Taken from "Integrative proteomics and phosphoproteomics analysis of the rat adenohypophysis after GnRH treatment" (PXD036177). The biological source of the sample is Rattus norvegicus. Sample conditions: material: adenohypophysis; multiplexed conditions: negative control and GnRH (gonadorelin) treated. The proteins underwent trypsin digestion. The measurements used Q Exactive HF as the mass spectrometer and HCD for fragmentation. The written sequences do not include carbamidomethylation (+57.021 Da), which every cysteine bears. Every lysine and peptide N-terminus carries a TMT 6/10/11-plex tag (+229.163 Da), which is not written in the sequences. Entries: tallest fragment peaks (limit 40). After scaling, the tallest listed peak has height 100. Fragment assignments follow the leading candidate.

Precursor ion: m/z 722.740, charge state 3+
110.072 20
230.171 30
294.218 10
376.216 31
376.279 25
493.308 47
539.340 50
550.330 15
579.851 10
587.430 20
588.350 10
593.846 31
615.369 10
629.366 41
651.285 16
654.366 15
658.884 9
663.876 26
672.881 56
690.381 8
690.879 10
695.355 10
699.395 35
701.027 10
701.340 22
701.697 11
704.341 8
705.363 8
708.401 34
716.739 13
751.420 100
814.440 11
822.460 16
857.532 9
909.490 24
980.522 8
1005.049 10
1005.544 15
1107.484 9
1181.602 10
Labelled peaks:
* 376.28 = y(1) +K
* 539.34 = y(2) +Y
* 654.37 = y(3) +D
* 751.42 = y(4) +P
* 376.22 = y(4)++
* 822.46 = y(5) +A
* 909.49 = y(6) +S
* 980.52 = y(7) +A
* 1181.60 = y(9) +NS
* 587.43 = b(1) +K
* 294.22 = b(1)++
* 493.31 = b(5)++
* 550.33 = b(6)++ +N
* 593.85 = b(7)++ +S
* 629.37 = b(8)++ +A
* 672.88 = b(9)++ +S
* 708.40 = b(10)++ +A
* 814.44 = b(12)++ +PD
* 663.88 = b(9)-H2O++
* 699.40 = b(10)-H2O++
* 716.74 = parent-H2O+++
* 230.17 = whole tag
Sequence: KPSVDNSASAPDYK, 99%
PTMs: only the fixed ones | Formula: C87[13C]12H159N20[15N]3O30 | Share of listed intensity explained: 76% | Bonds covered: 10 of 13 | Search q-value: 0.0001 | Neutral mass: 2165.198 Da | Residues the ladder does not order: P2-D5